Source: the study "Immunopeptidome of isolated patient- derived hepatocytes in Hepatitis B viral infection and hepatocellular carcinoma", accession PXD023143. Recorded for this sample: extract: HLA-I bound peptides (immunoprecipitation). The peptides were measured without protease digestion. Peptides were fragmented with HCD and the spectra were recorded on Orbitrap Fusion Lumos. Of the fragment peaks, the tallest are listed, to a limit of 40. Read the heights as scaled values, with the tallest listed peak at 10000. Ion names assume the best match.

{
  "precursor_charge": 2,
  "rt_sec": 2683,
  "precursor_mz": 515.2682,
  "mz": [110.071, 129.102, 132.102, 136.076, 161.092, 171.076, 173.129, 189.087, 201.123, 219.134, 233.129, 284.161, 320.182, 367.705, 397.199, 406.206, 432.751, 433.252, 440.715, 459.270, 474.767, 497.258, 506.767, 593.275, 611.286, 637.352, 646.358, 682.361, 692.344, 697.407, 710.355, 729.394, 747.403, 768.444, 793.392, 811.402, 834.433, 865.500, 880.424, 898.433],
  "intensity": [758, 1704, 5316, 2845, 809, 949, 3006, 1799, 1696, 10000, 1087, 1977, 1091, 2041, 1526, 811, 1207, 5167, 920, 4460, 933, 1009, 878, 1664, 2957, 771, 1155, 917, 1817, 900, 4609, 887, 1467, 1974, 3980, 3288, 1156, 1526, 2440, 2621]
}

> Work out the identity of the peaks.
219.13: y2; 132.10: y1; 710.36: b6; 793.39: b7-H2O; 811.40: b7; 611.29: b5; 136.08: immonium Y; 898.43: b8; 880.42: b8-H2O; 692.34: b6-H2O; 189.09: int(TS); 201.12: y2-H2O; 593.28: b5-H2O; 397.20: b7-H2O++; 747.40: b7-CH4SO; 834.43: b8-CH4SO; 646.36: b6-CH4SO; 320.18: y3; 171.08: int(TS-H2O); 440.72: b8-H2O++; 682.36: a6; 406.21: b7++; 161.09: int(TS-CO)

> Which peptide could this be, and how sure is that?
{"KYM[+15.9949]ATVTSI": 0.99}

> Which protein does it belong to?
Receptor-type tyrosine-protein phosphatase beta (PTPRB, P23467), residues 530 to 538.

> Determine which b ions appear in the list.
b5, b6, b7 and b8.